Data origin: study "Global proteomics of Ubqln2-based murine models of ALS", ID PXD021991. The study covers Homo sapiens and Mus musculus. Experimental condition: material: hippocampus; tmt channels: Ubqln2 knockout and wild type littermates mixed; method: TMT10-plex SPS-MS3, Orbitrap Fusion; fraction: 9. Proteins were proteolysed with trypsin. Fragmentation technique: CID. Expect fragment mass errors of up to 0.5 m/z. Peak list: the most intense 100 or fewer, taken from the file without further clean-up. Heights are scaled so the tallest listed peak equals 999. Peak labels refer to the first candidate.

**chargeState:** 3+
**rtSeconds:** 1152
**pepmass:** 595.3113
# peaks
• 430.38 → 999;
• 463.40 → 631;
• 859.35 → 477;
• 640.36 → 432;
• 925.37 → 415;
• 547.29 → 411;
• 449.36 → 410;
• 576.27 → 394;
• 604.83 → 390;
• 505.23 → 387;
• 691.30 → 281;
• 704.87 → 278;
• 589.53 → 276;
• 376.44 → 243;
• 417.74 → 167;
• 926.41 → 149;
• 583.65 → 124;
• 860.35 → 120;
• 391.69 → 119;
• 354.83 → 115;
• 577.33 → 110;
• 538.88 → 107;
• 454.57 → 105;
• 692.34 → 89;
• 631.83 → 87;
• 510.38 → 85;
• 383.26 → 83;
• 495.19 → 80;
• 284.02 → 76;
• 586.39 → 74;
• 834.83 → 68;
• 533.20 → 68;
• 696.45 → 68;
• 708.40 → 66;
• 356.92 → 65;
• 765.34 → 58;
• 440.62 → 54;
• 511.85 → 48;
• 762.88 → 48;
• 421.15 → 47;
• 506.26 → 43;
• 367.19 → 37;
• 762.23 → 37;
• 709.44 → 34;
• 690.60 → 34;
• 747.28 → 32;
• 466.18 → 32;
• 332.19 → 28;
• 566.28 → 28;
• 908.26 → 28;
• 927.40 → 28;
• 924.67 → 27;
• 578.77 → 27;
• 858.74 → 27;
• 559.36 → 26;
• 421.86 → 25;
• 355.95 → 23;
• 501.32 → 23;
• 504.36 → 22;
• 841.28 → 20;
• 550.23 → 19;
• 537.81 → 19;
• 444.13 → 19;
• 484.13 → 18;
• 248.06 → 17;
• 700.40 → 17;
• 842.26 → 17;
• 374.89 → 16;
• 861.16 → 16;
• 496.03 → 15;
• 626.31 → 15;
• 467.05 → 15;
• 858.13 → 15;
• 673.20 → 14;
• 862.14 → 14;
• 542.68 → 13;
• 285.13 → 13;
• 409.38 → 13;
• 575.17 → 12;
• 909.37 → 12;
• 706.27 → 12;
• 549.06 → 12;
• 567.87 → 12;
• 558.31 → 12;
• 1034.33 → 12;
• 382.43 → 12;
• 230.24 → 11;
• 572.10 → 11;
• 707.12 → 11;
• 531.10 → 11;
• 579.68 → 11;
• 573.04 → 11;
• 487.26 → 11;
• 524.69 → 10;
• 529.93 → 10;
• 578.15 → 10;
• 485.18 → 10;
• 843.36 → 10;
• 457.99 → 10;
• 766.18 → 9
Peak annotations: y2 (505.23); y3 (576.27); y4 (691.30); y6 (859.35); y6^2 (430.38); y7^2 (510.38); y8^2 (538.88); b1 (367.19); b2 (495.19); b4 (708.40); b4^2 (354.83); b5 (765.34); b5^2 (383.26); b6 (925.37); b6^2 (463.40); b7^2 (511.85); b8^2 (547.29); b9^2 (604.83); b10^2 (640.36); b11^2 (704.87); b5-H2O (747.28); a3 (566.28); b6-H2O^2 or b6-NH3^2 (454.57); parent-H2O^3 (589.53); b2 isotope (496.03); y2 isotope (506.26); y3 isotope (577.33); y4 isotope (692.34); b5 isotope (766.18); y6 isotope (860.35); b6 isotope (926.41)
Candidate: (+229.16)-HQVNGC(+57.02)PADAEK(+229.16) [0.99]
Formula: C69[13C]8H124N20[15N]2O24S; Theoretical neutral mass: 1782.9089 Da; Mass error: +1.8 ppm; Share of listed intensity explained: 72%; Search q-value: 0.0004; Precursor neutral mass: 1782.912 Da; Order taken from the database: V3-N4